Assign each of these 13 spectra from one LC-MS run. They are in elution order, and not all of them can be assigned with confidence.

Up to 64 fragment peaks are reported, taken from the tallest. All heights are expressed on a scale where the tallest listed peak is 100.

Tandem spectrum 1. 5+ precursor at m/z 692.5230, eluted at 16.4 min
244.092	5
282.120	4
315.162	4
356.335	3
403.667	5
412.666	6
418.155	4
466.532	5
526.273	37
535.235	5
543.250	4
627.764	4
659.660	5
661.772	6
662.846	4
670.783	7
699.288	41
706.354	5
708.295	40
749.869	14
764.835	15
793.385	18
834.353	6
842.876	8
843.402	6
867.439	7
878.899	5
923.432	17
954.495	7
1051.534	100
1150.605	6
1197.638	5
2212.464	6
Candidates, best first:
- SGHGSSSSHVSSSSSGLSSAVSSSSSVPSSSTSTTRK as its M+1 isotope 0.90
Modified residues: none
Molecular formula: C134H225N45O62
Cleavages seen: 11 of 36
From protein: Keratin, type I cytoskeletal 13 (LOC106564961, A0A1S3L7Q7)
Order not shown by the fragments: S1-H3, G4-H9, V10-G16, S18-V21, S29-K37
Ions assigned: 954.50 y9; 1051.53 y10; 526.27 y10^2; 1150.61 y11; 662.85 y13^2; 706.35 y14^2; 749.87 y15^2; 793.39 y16^2; 282.12 b3; 412.67 b9^2; 708.30 b16^2; 764.84 b17^2; 403.67 b9-H2O^2; 670.78 b15-H2O^2; 699.29 b16-H2O^2

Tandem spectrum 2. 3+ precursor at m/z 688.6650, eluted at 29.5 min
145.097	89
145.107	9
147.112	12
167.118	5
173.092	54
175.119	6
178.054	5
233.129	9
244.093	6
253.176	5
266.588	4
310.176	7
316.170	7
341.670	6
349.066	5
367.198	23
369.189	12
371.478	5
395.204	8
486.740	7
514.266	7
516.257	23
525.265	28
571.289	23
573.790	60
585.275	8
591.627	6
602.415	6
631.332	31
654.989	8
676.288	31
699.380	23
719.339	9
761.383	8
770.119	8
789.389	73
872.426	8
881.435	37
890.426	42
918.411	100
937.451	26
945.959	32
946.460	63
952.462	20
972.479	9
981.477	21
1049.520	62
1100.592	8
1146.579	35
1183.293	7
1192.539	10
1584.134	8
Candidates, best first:
- TAENFRVLC[Carbamidomethyl]TGDKGFGYK as its M+1 isotope 0.90
Modified residues: carbamidomethylation on C9
Molecular formula: C91H139N25O28S
Cleavages seen: 11 of 17
Order not shown by the fragments: N4-R6, V7-C9, T10-D12
Ions assigned: 147.11 y1; 310.18 y2; 367.20 y3; 514.27 y4; 571.29 y5; 699.38 y6; 972.48 y9; 486.74 y9^2; 881.44 y15^2; 945.96 y16^2; 981.48 y17^2; 173.09 b2; 719.34 b6; 872.43 y15-H2O^2; 937.45 y16-NH3^2; 145.10 a2; 946.46 y16^2 13C

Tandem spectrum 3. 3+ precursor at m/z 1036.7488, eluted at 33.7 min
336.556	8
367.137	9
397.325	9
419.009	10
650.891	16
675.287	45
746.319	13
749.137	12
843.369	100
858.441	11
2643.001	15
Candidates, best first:
- EQC[Carbamidomethyl]GC[Carbamidomethyl]FDYEGNQYTNGQNVPAPNC[Carbamidomethyl]ER as its M+1 isotope 0.55
Ions assigned: 675.29 y5; 746.32 y6; 843.37 y7

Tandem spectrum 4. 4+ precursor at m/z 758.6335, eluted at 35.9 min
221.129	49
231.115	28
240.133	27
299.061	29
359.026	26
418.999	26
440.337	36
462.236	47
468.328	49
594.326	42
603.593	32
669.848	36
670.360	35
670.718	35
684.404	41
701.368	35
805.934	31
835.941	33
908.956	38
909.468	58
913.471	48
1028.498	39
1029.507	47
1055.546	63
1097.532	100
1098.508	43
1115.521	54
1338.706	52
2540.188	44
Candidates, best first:
- RVVITDNDDSVFTETPSVPKEPAAPSMK as its M+1 isotope 0.90
Modified residues: none
Molecular formula: C131H212N34O46S
Cleavages seen: 10 of 27
From protein: Zinc finger protein 185 (znf185, A0ABM3F9X7)
Order not shown by the fragments: R1-I4, T5-D6, N7-D8, F12-T15, P16-V18, P19-E21, P22-A24, P25-K28
Ions assigned: 462.24 y4; 701.37 y7; 1055.55 y10; 1338.71 y13; 669.85 y13^2; 908.96 y17^2; 468.33 b4; 684.40 b6; 913.47 b8; 1028.50 b9; 1115.52 b10; 1097.53 b10-H2O; 1098.51 b10-NH3; 440.34 a4; 240.13 internal-PAA; 594.33 internal-PKEPAA; 1029.51 b9 13C

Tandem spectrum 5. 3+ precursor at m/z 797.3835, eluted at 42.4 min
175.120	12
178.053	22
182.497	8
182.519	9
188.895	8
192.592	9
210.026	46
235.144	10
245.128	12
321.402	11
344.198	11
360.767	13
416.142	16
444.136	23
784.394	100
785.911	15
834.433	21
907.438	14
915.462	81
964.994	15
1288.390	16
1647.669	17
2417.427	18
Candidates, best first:
- SSDGNVYVPFVISNEYSARER as its M+1 isotope 0.55
Ions assigned: 175.12 y1; 784.39 y13^2; 915.46 y15^2; 964.99 y16^2; 444.14 b5-NH3; 245.13 internal-PF; 344.20 internal-VPF

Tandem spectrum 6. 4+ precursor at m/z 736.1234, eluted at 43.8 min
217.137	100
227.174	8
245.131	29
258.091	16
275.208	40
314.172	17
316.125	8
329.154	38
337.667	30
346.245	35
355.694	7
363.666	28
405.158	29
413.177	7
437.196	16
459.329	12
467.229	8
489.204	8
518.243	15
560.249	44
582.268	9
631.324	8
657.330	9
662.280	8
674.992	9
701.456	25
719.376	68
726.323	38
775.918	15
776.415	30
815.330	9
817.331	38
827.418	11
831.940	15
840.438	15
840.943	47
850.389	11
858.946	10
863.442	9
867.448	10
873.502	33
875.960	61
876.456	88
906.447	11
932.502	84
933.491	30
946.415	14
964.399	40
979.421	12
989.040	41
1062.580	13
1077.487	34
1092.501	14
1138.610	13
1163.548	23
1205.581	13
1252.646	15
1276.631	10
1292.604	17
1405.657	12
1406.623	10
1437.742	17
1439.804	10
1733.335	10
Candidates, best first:
- MIGGSNPC[Carbamidomethyl]FIIAEIGQNHQGDIEIAKK as its M+1 isotope 0.99
Modified residues: carbamidomethylation on C8
Molecular formula: C127H206N36O40S2
Cleavages seen: 15 of 26
Order not shown by the fragments: M1-I2, G3-N6, P7-C8, G15-N17, H18-Q19, G20-D21, I22-E23
Ions assigned: 275.21 y2; 346.25 y3; 459.33 y4; 701.46 y6; 873.50 y8; 1138.61 y10; 1437.74 y13; 719.38 y13^2; 775.92 y14^2; 840.44 y15^2; 875.96 y16^2; 932.50 y17^2; 989.04 y18^2; 1062.58 y19^2; 245.13 b2; 560.25 b6; 817.33 b8; 964.40 b9; 1077.49 b10; 867.45 y16-NH3^2; 217.14 a2; 227.17 internal-II; 258.09 internal-PC[Carbamidomethyl]; 314.17 internal-IAE; 316.13 internal-GGSN; 405.16 internal-PC[Carbamidomethyl]F; 518.24 internal-PC[Carbamidomethyl]FI; 631.32 internal-PC[Carbamidomethyl]FII; 776.42 y14^2 13C; 840.94 y15^2 13C; 876.46 y16^2 13C

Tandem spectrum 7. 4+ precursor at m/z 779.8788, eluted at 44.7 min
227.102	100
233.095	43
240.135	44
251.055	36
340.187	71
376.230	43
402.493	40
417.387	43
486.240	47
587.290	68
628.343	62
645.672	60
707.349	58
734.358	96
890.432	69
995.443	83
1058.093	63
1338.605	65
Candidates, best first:
- MENESKYLPELLAEKDSLDSSFTHAMK as its M+3 isotope 0.60
Ions assigned: 486.24 y4; 587.29 y5; 734.36 y6; 1338.61 y12; 890.43 y16^2; 995.44 b8; 233.10 a2; 227.10 internal-PE; 340.19 internal-LPE

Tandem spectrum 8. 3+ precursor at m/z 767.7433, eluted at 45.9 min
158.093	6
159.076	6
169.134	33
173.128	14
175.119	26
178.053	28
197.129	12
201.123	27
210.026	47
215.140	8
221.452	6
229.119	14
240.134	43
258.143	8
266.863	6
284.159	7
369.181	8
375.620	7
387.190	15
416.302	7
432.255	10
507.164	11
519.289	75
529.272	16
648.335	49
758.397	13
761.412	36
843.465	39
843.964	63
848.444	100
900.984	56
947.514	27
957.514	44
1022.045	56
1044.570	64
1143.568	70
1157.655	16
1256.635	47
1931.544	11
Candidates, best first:
- GTVEIDGIRSDLPVSLESGSIR as its M+1 isotope 0.99
Modified residues: none
Molecular formula: C97H166N28O36
Cleavages seen: 15 of 21
From protein: LOW QUALITY PROTEIN: IgGFc-binding protein (LOC106595311, A0ABM3ECM6)
Order not shown by the fragments: G1-T2, G7-I8, R9-D11, G19-I21
Ions assigned: 175.12 y1; 432.26 y4; 519.29 y5; 648.34 y6; 761.41 y7; 848.44 y8; 947.51 y9; 1044.57 y10; 1157.66 y11; 758.40 y14^2; 843.47 y16^2; 900.98 y17^2; 957.51 y18^2; 1022.05 y19^2; 159.08 b2; 258.14 b3; 387.19 b4; 1143.57 b11; 1256.64 b12; 158.09 y1-NH3; 240.13 b3-H2O; 369.18 b4-H2O; 169.13 internal-PV-CO; 173.13 internal-TV-CO; 197.13 internal-PV; 201.12 internal-TV; 229.12 internal-VE; 284.16 internal-PVS; 843.96 y16^2 13C

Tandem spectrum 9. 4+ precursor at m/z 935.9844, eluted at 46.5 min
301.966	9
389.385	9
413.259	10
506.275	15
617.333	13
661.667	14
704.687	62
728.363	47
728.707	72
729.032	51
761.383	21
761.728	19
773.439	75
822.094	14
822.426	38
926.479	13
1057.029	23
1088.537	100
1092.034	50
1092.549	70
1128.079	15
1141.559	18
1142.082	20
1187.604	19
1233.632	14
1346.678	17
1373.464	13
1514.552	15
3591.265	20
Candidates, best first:
- ATGGRIITVEDHYREGGLGEAVLSAVGEEPGIMVTR as its M+1 isotope 0.60
Ions assigned: 506.28 y4; 773.44 y7; 1088.54 y10; 1187.60 y11; 661.67 b19^3; 704.69 b20^3; 1092.03 b21^2; 728.36 b21^3; 1141.56 b22^2; 761.38 b22^3; 1233.63 b12-NH3; 1346.68 b27-NH3^2

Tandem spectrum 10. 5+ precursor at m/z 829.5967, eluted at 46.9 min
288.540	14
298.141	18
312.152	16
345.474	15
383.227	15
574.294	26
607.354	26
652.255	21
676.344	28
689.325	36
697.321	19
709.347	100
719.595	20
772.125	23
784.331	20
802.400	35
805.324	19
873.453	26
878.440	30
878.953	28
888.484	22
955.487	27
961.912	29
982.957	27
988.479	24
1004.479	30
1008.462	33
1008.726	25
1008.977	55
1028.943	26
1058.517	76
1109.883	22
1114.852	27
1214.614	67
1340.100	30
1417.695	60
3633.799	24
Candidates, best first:
- ITGHQNRVGPDTERVYDDDFFESLHGVANALDNVDAR as its M+1 isotope 0.60
Ions assigned: 574.29 y5; 689.33 y6; 802.40 y7; 873.45 y8; 1058.52 y10; 1214.61 y12; 676.34 y13^2; 1340.10 b23^2; 888.48 b8-H2O

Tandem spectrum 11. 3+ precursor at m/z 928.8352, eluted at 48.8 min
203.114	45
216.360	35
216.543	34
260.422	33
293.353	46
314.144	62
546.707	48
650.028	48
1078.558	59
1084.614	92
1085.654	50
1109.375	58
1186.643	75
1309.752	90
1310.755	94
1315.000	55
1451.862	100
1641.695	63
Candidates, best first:
- AGGQVMTFDQLALAAPKGQGTVLLSGPR as its M+1 isotope 0.60
Ions assigned: 1084.61 y11; 1309.75 y13; 1451.86 y15; 314.14 b4; 1310.76 y13 13C

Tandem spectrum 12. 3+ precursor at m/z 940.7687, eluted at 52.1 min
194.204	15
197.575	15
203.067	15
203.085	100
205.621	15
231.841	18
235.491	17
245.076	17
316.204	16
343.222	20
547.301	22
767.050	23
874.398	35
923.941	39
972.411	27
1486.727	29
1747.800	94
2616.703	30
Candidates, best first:
- MAVDEADQLVTC[Carbamidomethyl]SMDDTVRFTSVTK as its M+1 isotope 0.60
Ions assigned: 1486.73 y13; 1747.80 y15; 874.40 y15^2; 923.94 y16^2; 203.09 b2; 245.08 internal-DE

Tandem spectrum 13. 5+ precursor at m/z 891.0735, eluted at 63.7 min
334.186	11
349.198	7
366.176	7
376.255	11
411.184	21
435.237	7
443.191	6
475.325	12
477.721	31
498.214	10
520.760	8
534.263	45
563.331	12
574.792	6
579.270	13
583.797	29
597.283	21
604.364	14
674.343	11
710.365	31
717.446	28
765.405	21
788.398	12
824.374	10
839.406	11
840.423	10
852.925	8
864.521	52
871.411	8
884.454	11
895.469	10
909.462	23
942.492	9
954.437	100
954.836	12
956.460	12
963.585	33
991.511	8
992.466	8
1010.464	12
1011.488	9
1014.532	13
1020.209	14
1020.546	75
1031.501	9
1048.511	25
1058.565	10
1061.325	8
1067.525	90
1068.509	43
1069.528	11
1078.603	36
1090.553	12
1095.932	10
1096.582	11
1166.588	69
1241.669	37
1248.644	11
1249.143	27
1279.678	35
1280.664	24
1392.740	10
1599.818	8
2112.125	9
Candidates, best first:
- C[Carbamidomethyl]LHSVLEDLVLIPVHTKPEDSVKELDELYDVFLEVTKK as its M+1 isotope 0.99
Modified residues: carbamidomethylation on C1
Molecular formula: C202H325N47O63S
Cleavages seen: 20 of 37
Order not shown by the fragments: C1-H3, P13-V14, H15-K17, P18-L28, T36-K38
Ions assigned: 376.26 y3; 475.33 y4; 604.36 y5; 717.45 y6; 864.52 y7; 963.59 y8; 1078.60 y9; 1241.67 y10; 1248.64 y21^2; 954.84 y24^3; 1020.21 y26^3; 411.18 b3; 498.21 b4; 597.28 b5; 710.37 b6; 839.41 b7; 954.44 b8; 477.72 b8^2; 1067.53 b9; 534.26 b9^2; 1166.59 b10; 583.80 b10^2; 1279.68 b11; 1392.74 b12; 579.27 b5-H2O; 574.79 b10-H2O^2; 334.19 internal-PVH; 435.24 internal-PVHT; 563.33 internal-PVHTK; 1020.55 y26^3 13C; 1249.14 y21^2 13C

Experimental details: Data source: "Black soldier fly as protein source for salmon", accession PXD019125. This one is from Salmo salar. The study tested how diets with graded levels of black soldier fly larvae meal or paste, replacing part of the protein of a fishmeal and plant protein control diet, affect gut health, immune response and the skin mucus proteome of pre-smolt Atlantic salmon. Seven diets (two controls, three larvae meal levels, two larvae paste levels) were fed to triplicate tanks for seven weeks, and skin mucus from three fish per diet was analysed by label-free proteomics. The sample: material: skin mucus; time: 7 weeks of feeding. Enzyme used for proteolysis: trypsin. Data were collected with HCD fragmentation on Q Exactive.